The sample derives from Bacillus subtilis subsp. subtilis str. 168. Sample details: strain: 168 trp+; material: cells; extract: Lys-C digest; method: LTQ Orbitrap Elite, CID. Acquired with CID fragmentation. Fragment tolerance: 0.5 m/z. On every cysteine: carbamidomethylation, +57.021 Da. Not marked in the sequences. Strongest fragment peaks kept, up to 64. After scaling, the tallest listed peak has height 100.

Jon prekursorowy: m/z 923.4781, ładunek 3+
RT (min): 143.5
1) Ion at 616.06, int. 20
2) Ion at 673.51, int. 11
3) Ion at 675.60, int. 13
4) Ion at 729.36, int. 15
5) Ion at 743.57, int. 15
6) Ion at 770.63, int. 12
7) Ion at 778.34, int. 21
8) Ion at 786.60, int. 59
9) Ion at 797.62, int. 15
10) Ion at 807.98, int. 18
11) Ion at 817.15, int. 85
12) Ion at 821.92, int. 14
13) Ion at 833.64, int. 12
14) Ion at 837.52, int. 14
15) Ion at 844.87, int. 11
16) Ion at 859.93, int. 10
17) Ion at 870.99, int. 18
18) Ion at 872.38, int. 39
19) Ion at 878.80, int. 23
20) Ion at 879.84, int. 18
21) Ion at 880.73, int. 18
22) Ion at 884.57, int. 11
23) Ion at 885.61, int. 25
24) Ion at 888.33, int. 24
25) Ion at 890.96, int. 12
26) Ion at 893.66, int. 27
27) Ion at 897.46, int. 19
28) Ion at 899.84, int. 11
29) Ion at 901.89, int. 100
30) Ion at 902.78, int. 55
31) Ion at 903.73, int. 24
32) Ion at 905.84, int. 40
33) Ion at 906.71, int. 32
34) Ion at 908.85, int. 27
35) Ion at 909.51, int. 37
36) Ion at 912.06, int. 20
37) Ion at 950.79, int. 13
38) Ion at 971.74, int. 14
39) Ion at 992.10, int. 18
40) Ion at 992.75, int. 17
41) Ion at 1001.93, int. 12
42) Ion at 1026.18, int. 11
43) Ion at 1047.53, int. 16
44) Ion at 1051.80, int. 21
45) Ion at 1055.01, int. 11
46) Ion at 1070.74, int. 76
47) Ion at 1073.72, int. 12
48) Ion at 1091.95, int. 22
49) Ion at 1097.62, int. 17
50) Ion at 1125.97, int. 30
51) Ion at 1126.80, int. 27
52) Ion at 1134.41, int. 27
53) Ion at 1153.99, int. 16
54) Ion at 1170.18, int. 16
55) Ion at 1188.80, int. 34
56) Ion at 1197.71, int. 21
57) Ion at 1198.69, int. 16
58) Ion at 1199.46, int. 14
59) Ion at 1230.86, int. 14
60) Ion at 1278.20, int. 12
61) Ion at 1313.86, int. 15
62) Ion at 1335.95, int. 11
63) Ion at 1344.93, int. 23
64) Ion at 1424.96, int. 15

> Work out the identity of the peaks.
673.51 is b6; 675.60 is y7; 786.60 is b7 or y15²⁺; 878.80 is y17²⁺; 885.61 is b8; 1070.74 is y11; 1134.41 is y22²⁺; 1153.99 is b21²⁺; 1197.71 is b11; 1198.69 is b11 M+1; 1230.86 is y12; 1313.86 is y25²⁺; 1344.93 is y13; 1424.96 is b13

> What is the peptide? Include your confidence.
(carb)-VTEEGNLVQLANLNCPGQIVISGTAK
Posterior probability: 85%

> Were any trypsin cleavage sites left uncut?
No.

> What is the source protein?
Malonyl CoA-acyl carrier protein transacylase (fabD, P71019), residues 149 to 174.